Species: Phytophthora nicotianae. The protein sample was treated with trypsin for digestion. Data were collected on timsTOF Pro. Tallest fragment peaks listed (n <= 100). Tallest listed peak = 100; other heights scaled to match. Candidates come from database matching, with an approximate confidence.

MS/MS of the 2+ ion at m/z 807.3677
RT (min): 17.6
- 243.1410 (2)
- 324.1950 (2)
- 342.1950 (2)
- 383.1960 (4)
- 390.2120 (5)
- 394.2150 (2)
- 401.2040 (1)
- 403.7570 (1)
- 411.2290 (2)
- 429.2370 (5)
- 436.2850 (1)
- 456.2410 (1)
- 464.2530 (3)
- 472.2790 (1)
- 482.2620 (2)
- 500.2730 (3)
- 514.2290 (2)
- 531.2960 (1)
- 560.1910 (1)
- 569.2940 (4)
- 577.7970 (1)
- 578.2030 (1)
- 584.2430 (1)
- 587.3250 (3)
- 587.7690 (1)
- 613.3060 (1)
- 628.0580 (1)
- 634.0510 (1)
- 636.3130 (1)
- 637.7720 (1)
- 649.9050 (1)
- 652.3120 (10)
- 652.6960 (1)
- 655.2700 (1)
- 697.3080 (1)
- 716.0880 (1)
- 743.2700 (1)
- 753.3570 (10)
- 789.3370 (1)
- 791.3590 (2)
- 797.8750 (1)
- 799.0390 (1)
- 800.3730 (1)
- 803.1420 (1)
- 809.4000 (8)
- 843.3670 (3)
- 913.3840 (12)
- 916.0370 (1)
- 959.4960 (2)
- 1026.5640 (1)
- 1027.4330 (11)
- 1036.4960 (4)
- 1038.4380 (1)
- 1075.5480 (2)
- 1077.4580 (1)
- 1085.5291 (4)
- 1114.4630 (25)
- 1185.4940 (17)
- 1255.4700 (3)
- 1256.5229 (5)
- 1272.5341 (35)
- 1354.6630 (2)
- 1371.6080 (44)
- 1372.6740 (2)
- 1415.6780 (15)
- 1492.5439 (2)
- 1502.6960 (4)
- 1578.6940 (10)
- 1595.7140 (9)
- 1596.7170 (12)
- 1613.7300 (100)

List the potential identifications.
ELVSASNC(cam)TDFQSR (0.99)

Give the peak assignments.
324.1950 b3-H2O; 390.2120 y3; 411.2290 b4-H2O; 429.2370 b4; 472.2790 a5; 482.2620 b5-H2O; 500.2730 b5; 569.2940 b6-H2O; 652.3120 y5; 753.3570 y6; 843.3670 b8-H2O; 913.3840 y7; 1027.4330 y8; 1077.4580 b10; 1114.4630 y9; 1185.4940 y10; 1272.5341 y11; 1371.6080 y12; 1613.7300 precursor

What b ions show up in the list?
b4, b5 and b10.